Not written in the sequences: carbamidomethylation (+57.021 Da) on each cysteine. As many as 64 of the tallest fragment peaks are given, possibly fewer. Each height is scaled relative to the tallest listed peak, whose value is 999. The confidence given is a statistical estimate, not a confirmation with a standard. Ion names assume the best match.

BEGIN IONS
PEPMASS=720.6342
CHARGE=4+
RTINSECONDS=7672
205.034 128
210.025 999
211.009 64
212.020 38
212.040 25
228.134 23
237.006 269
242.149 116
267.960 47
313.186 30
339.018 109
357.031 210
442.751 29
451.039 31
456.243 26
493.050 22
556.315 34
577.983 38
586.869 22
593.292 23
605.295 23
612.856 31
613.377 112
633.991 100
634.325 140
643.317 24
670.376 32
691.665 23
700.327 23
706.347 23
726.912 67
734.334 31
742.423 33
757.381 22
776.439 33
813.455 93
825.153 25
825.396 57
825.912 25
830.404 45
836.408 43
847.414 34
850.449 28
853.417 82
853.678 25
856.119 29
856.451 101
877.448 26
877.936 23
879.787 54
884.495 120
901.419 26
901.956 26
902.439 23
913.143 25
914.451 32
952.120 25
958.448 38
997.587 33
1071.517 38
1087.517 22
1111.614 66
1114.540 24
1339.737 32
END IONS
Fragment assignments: 613.377 y5, 742.423 y6, 813.455 y7, 884.495 y8, 442.751 y8++, 997.587 y9, 1111.614 y10, 556.315 y10++, 612.856 y11++, 1339.737 y12, 670.376 y12++, 726.912 y13++, 776.439 y14++, 856.119 y24+++, 879.787 y25+++, 242.149 b3, 313.186 b4, 958.448 b10, 1071.517 b11, 228.134 int VAG, 456.243 int QVLD, 856.451 y24+++ 13C
Assignment: AAVAGEDGRMIAGQVLDINLAAEPKVNR isolated at M+1 [leaning]; else AAVAGEDGRMIAGQ(+0.98)VLDINLAAEPKVNR [doubtful]
The extra dalton could be deamidation or an isotope peak.
Measured neutral mass: 2878.508 Da (M+1 peak)

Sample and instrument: Species in the dataset: Homo sapiens and Mus musculus. The digesting enzyme was trypsin. What were the spectra measured on? Q Exactive.